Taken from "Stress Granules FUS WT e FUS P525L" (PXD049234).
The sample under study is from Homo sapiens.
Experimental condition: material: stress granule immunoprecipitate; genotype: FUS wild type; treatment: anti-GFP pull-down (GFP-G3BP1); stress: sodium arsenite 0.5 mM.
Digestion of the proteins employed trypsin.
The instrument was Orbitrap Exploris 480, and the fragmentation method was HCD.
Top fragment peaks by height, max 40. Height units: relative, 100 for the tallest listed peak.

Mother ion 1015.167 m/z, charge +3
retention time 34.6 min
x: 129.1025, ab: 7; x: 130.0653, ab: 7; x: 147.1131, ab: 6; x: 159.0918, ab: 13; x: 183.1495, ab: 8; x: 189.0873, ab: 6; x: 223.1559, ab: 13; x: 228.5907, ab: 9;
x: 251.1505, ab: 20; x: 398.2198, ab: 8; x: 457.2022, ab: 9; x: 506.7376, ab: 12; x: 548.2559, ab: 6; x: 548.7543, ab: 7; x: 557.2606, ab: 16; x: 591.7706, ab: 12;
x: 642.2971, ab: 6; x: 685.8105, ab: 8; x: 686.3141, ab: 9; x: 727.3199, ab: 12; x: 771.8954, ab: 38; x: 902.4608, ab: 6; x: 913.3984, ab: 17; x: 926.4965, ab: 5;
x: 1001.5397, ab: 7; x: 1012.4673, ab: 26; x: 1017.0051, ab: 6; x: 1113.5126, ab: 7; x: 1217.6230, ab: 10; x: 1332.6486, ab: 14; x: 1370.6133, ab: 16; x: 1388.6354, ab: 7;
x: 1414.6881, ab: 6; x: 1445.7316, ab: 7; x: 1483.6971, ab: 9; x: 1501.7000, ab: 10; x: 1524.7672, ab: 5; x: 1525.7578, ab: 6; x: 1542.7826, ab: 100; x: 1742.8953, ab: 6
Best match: HLC[Carbamidomethyl]TNTWVTSTSIPIDTDEERPVMLK
Estimated confidence: confident
Alternatives: none
PTMs: carbamidomethylation on C3
Monoisotopic mass: 3042.4791 Da
Explained intensity: 89%
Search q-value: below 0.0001
Protein: Inositol 1,4,5-trisphosphate-gated calcium channel ITPR2 (ITPR2, Q14571)
Position in protein: 391-416
Taxon: Homo sapiens
Neutral mass: 3042.479 Da
Order not shown by the fragments: H1-L2, C3-T6, S10-T11, T17-D18, E19-L25
Peak assignments: 147.1131 (y1), 1001.5397 (y8), 1217.6230 (y10), 1332.6486 (y11), 1445.7316 (y12), 1542.7826 (y13), 771.8954 (y13++), 1742.8953 (y15), 251.1505 (b2), 727.3199 (b6), 913.3984 (b7), 457.2022 (b7++), 1012.4673 (b8), 506.7376 (b8++), 1113.5126 (b9), 557.2606 (b9++), 1388.6354 (b12), 1501.7000 (b13), 129.1025 (y1-H2O), 1524.7672 (y13-H2O), 1525.7578 (y13-NH3), 548.2559 (b9-H2O++), 591.7706 (b10-H2O++), 642.2971 (b11-H2O++), 1370.6133 (b12-H2O), 685.8105 (b12-H2O++), 1483.6971 (b13-H2O), 223.1559 (a2), 189.0873 (TS internal), 159.0918 (Imm-W), 548.7543 (b9-H2O++ isotope), 686.3141 (b12-H2O++ isotope)